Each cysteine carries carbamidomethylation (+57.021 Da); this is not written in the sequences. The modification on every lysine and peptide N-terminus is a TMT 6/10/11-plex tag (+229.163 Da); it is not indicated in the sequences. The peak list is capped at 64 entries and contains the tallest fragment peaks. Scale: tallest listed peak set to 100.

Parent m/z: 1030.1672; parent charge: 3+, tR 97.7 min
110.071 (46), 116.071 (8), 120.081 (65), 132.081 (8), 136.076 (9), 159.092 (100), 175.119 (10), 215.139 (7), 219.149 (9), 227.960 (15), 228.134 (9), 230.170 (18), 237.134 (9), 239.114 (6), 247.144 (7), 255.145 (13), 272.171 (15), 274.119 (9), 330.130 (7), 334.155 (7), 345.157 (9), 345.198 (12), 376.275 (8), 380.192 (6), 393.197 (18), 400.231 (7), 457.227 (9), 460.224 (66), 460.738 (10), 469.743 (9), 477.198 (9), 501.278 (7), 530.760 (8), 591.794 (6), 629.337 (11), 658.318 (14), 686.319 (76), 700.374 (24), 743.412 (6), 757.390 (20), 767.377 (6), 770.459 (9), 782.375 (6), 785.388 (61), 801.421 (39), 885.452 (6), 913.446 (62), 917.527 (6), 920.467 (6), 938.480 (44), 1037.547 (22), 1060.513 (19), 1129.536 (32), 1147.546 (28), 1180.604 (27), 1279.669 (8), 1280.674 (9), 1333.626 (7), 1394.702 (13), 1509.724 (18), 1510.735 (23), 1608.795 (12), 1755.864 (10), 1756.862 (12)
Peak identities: [(175.119, "y1 +R"), (272.171, "y2 +P"), (400.231, "y3 +Q"), (501.278, "y4 +T"), (629.337, "y5 +Q"), (700.374, "y6 +A"), (801.421, "y7 +T"), (938.480, "y8 +H"), (469.743, "y8 2+"), (1037.547, "y9 +V"), (1180.604, "y10 +E(me)"), (1279.669, "y11 +V"), (1394.702, "y12 +D"), (1509.724, "y13 +D"), (1608.795, "y14 +V"), (1755.864, "y15 +F"), (345.198, "b1 +D"), (460.224, "b2 +D"), (686.319, "b4 +PE"), (785.388, "b5 +V"), (913.446, "b6 +Q"), (1060.513, "b7 +F"), (1147.546, "b8 +S"), (1333.626, "b9 +W"), (255.145, "y2-NH3"), (920.467, "y8-H2O"), (460.738, "y8-H2O 2+"), (767.377, "b5-H2O"), (1129.536, "b8-H2O"), (757.390, "a5"), (885.452, "a6"), (219.149, "int(FV-CO)"), (228.134, "int(VQ)"), (237.134, "int(VH)"), (239.114, "int(HT)"), (247.144, "int(FV)"), (274.119, "int(SW)"), (330.130, "int(VDD)"), (334.155, "int(WF)"), (380.192, "int(E(me)VH)"), (457.227, "int(DVE(me)V)"), (477.198, "int(FVDD)"), (110.071, "Imm-H"), (120.081, "Imm-F"), (159.092, "Imm-W"), (230.170, "tag ion"), (1280.674, "y11 iso1"), (1510.735, "y13 iso1"), (1756.862, "y15 iso1")]
Rank 1: DDPEVQFSWFVDDVE(me)VHTAQTQPR
Posterior probability: 90%
Bond coverage: 22 of 23
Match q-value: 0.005
Observed mass: 3087.480 Da
Order taken from the database: P3-E4

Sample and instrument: In terms of species, the sample is from Drosophila melanogaster. Experimental condition: material: embryos; time: 18-24 h after egg laying; extract: anti-HA immunoprecipitation; mixed conditions: BRWD3-HA IP and Oregon-R control IP, 3 replicates each. For digestion, trypsin was used. Instrument: Orbitrap Fusion (fragmentation by HCD).